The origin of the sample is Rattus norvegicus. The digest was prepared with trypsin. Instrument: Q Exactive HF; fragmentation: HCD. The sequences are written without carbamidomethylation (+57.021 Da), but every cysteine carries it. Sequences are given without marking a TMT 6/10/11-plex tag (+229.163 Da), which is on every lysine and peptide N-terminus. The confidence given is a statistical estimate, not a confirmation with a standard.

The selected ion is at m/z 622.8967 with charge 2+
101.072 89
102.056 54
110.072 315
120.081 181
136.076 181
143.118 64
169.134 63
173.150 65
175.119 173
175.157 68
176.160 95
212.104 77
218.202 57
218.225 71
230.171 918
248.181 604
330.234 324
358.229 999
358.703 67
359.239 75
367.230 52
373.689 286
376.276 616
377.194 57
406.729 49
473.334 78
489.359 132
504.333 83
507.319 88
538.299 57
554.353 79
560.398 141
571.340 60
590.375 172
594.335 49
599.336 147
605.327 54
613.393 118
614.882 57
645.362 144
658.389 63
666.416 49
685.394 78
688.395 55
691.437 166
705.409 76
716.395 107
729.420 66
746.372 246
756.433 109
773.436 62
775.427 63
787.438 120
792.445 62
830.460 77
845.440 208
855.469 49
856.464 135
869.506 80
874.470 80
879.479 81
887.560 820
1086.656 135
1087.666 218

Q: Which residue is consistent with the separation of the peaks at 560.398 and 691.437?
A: The spacing comes out at 131.039. That corresponds to methionine (M), residue mass 131.040.

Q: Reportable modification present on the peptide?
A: No, nothing to report.

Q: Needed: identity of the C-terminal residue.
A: K, lysine.

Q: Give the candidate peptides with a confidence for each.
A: QPVMAIK
Certainty: 98%
Other possibilities: none close

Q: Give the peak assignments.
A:
mz,ion
101.07,imm. Q
230.17,cleaved tag
330.23,a1
358.23,b1
376.28,y1
489.36,y2
554.35,b3
560.40,y3
685.39,b4
691.44,y4
756.43,b5
869.51,b6
887.56,y6

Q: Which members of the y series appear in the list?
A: y1, y2, y3, y4 and y6.

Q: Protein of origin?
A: Replication protein A subunit (Rpa1, Q7TP21), residues 360 to 366.